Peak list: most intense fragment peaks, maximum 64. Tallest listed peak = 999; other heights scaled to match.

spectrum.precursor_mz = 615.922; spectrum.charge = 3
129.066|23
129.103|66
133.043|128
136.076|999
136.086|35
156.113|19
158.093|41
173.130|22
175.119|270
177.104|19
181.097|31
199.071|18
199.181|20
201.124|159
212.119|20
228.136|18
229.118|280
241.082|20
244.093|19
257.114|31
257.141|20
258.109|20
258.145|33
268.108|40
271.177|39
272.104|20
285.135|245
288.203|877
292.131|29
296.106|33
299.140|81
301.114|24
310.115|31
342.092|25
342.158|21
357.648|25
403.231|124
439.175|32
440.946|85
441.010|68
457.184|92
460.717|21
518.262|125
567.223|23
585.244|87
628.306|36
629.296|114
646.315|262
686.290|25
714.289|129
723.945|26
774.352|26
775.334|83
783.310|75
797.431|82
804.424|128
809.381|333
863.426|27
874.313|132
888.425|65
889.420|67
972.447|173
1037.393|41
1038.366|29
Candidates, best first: {"FHGDQEC[Carbamidomethyl]YYQDDLR": "99%"}
Mods: carbamidomethylation on C7; Intensity explained: 78%; Bond coverage: 12 of 13; Measured neutral mass: 1844.744 Da; Order taken from the database: F1-H2
Ion assignments: {"133.043": "imm. C(cam)", "136.076": "imm. Y", "158.093": "y1-NH3+", "175.119": "y1+", "201.124": "int. DL-CO", "229.118": "int. DL", "244.093": "int. DQ", "257.141": "a2+", "258.109": "int. QE", "271.177": "y2-NH3+", "285.135": "b2+", "288.203": "y2+", "292.131": "int. YQ", "301.114": "int. GDQ", "310.115": "int. HGD", "342.158": "b3+", "357.648": "b6++", "403.231": "y3+", "439.175": "b4-H2O+", "457.184": "b4+", "518.262": "y4+", "585.244": "b5+", "628.306": "y5-H2O+", "629.296": "y5-NH3+", "646.315": "y5+", "686.290": "y10-H2O++", "714.289": "b6+", "809.381": "y6+", "874.313": "b7+", "972.447": "y7+", "1037.393": "b8+"}

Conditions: Species: Homo sapiens. Experimental condition: strain: Flp-In T-REx HEK293; material: cell lysate; genotype: stable expression of EGFP-CALCOCO1; treatment: bait: EGFP-CALCOCO1; extract: GFP immunoprecipitate. Digestion: trypsin. Recorded with HCD fragmentation (instrument: Q Exactive).